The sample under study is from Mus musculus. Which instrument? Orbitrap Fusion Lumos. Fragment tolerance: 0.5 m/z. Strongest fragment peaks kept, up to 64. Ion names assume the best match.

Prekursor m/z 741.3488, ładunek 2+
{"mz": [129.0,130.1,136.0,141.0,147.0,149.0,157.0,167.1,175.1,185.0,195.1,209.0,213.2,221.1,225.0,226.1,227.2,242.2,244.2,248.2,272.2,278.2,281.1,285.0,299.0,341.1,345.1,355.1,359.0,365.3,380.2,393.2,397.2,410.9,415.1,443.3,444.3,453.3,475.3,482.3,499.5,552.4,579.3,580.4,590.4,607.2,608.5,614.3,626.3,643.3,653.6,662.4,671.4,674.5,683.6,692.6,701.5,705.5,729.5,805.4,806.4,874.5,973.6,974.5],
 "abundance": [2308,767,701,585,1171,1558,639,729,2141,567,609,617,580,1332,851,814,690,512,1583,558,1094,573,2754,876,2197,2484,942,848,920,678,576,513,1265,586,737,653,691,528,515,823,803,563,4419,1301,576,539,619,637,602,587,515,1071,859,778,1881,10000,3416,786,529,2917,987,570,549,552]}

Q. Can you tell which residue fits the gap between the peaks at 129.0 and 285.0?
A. That is a gap of 156.0, so it matches arginine (R) (residue mass 156.1).

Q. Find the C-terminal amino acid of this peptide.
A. R (arginine).

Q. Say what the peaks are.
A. 129.0 b2 | 175.1 y1 | 285.0 b3 | 482.3 b5-H3PO4 | 552.4 a5 | 579.3 y5 | 692.6 p-H3PO4++ | 805.4 b8-H3PO4 | 806.4 b8-H3PO4 13C

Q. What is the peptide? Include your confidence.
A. AGRQS[+79.9663]LPICDSVR, strong, 85%; AGRQSLPICDS[+79.9663]VR, very weak, 15%
Positional isomers that this scan does not fully resolve.

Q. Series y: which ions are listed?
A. y1 and y5.

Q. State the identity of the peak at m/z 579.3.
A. Assignment for m/z 579.3: y5, i.e. the last 5 residues (CDSVR), charge 1+.

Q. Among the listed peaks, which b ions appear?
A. b2 and b3.